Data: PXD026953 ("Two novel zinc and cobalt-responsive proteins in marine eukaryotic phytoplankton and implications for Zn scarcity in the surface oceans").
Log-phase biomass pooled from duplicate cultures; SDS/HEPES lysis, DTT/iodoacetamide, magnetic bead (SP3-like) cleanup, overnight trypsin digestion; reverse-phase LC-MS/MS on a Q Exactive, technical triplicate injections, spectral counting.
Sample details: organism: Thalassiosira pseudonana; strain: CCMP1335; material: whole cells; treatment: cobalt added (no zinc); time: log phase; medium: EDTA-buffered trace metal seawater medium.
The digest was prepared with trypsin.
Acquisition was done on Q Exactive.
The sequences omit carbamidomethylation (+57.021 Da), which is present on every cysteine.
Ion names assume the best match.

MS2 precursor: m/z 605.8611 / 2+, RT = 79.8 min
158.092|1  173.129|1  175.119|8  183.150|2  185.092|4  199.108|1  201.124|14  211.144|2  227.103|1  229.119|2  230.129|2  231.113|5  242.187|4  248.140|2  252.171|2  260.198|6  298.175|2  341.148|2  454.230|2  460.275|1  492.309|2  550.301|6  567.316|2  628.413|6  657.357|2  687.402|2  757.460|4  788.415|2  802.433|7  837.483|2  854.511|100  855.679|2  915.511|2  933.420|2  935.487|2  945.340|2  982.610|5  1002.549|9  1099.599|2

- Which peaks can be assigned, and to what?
  175.119 y1; 628.413 y5; 757.460 y6; 854.511 y7; 982.610 y8; 229.119 b2; 158.092 y1-NH3; 837.483 y7-NH3; 201.124 a2; 199.108 PE-CO internal; 227.103 PE internal; 242.187 LK internal; 341.148 PEN internal; 454.230 PENL internal; 567.316 PENLL internal

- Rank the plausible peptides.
  DLKPENLLLR (confidence 0.98)
Probable second peptide in the scan: IPSLDAAGVELK [z=2] - 211.144 b2; 260.198 y2; 298.175 b3; 687.402 y7; 802.433 y8; 915.511 y9; 1002.549 y10; 1099.599 y11